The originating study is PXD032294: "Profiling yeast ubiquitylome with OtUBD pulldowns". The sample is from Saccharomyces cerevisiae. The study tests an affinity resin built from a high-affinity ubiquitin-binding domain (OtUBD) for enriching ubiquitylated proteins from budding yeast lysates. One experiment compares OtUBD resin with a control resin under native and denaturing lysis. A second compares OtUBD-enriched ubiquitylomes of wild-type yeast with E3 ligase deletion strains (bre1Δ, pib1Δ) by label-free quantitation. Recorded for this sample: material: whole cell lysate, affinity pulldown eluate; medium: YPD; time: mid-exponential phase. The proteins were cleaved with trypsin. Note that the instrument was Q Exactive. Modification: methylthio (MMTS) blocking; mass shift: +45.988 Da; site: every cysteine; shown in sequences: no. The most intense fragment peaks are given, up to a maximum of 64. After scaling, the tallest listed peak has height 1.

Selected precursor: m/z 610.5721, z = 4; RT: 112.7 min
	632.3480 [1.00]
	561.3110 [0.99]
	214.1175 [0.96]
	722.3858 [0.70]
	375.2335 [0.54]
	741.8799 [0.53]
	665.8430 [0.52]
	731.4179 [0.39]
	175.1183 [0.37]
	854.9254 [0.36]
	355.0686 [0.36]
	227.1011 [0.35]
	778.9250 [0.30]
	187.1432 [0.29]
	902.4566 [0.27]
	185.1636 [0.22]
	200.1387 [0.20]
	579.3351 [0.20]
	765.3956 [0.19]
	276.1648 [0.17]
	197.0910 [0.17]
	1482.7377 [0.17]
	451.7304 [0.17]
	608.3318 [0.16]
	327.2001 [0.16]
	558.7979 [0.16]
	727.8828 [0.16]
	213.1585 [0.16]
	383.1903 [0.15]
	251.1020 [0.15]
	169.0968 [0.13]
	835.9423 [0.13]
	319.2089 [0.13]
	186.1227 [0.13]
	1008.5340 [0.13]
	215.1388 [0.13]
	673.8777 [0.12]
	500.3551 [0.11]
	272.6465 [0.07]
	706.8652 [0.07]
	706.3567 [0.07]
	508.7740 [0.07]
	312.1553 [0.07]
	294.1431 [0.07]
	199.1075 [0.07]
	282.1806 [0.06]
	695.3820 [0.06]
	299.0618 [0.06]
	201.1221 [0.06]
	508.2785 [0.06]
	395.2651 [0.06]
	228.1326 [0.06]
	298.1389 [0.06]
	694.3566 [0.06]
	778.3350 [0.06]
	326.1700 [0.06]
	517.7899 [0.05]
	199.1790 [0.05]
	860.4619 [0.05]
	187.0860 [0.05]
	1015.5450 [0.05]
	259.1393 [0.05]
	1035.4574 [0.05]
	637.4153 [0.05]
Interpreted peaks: 175.1183 [y1 +R]; 276.1648 [y2 +T]; 375.2335 [y3 +V]; 561.3110 [y4 +W]; 632.3480 [y5 +A]; 731.4179 [y6 +V]; 860.4619 [y7 +E]; 213.1585 [b2 +VL]; 706.3567 [b12²⁺]; 1482.7377 [b13 +A]; 741.8799 [b13²⁺]; 854.9254 [b15²⁺ +PE]; 259.1393 [y2-NH3]; 272.6465 [y4-NH3²⁺]; 185.1636 [a2]; 298.1389 [internal APE]; 326.1700 [internal PEV]
Best hit: VLEKEKDHVEGFAPEVAWVTR
Probability correct: 0.99
Mods: none; Calculated mass: 2438.2594 Da; Precursor error: -0.0 ppm; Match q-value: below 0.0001; Stretches of unproven order: V1-L2, E3-F12